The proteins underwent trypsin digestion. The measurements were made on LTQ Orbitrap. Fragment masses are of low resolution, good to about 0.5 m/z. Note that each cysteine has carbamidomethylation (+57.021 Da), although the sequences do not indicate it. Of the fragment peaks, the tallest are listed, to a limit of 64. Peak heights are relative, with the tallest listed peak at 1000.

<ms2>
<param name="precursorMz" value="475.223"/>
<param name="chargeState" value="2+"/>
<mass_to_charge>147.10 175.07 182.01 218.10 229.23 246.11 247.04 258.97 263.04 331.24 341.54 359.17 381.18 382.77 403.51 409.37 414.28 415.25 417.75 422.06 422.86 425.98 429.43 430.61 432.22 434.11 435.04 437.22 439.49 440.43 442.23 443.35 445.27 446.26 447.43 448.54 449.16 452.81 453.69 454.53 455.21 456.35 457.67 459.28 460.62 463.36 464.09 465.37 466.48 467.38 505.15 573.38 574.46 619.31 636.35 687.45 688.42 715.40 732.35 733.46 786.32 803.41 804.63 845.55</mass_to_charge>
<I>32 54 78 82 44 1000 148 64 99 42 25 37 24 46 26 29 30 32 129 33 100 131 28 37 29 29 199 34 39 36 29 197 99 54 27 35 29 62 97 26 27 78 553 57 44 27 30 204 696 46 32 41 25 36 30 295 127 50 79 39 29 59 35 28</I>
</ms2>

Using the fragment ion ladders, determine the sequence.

Neutral mass 948.431 Da (precursor m/z 475.223, 2+).

Take water plus a proton (19.018) as the start and read the y series from the C-terminus:
y1 147.10: +128.08 = K/Q
y2 218.10: +71.00 = A
y3 331.24: +113.14 = L/I
y4 445.27: +114.03 = N
y5 573.38: +128.11 = K/Q
y6 687.45: +114.07 = N
End of the y ladder to MH+: 261.99 = a gap that could be D + F, or D + M(+15.99), or M + M, or V + Y

b ladder from the N-terminus, baseline proton = 1.007:
b2 263.04: +262.03 = a gap that could be D + F, or D + M(+15.99), or M + M, or V + Y
b4 505.15: +242.11 = a gap that could be E + L/I, or K/Q + N
b5 619.31: +114.16 = N
b6 732.35: +113.04 = L/I
b7 803.41: +71.06 = A
From the final b ion to the full peptide (MH+, water subtracted): 128.02 = K/Q

So far the sequence reads <gap 262.03>N(K/Q)NLA(K/Q), with masses in place of the unread parts. L is written for L/I.

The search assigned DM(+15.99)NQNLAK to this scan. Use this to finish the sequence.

262.03 Da is DM(+15.99), whose residues add up to 262.062.
The peptide's calculated mass is 948.433 Da.

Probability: 99%
Ions assigned:
147.10,y1
218.10,y2
263.04,b2
331.24,y3
359.17,b3-H2O
417.75,y7++
445.27,y4
466.48,precursor-H2O++
505.15,b4
573.38,y5
619.31,b5
687.45,y6
688.42,y6 iso1
732.35,b6
733.46,b6 iso1
786.32,b7-NH3
803.41,b7